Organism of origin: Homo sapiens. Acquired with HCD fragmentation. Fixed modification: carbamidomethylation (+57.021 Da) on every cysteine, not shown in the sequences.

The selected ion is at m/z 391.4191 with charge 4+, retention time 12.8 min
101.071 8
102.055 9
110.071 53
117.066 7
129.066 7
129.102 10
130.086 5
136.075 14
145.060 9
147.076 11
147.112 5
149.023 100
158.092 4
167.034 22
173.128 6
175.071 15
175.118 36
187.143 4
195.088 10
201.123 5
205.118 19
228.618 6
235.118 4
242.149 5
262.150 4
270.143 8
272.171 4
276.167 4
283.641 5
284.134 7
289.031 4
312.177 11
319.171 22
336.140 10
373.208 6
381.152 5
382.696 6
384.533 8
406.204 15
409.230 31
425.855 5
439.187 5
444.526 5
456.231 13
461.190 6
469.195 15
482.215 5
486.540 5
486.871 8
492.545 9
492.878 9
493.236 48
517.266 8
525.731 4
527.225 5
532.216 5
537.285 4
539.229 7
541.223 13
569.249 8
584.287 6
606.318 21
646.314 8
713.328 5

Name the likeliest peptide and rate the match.
1) SGSGHSSSYEQHGSR (99%)

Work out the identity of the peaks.
* 175.118 = y1
* 262.150 = y2
* 319.171 = y3
* 456.231 = y4
* 228.618 = y4^2+
* 584.287 = y5
* 713.328 = y6
* 482.215 = y8^2+
* 525.731 = y9^2+
* 569.249 = y10^2+
* 444.526 = y12^3+
* 492.545 = y14^3+
* 145.060 = b2
* 158.092 = y1-NH3
* 283.641 = y5-H2O^2+
* 284.134 = y5-NH3^2+
* 117.066 = a2
* 101.071 = immonium Q
* 102.055 = immonium E
* 110.071 = immonium H
* 136.075 = immonium Y
* 492.878 = y14^3+ iso1

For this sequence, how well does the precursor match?
The calculated m/z comes out at 391.4199, for an error of -2.1 ppm.

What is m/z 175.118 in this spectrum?
The ion observed at m/z 175.118 is y1. It represents the last residue (R), charge 1+.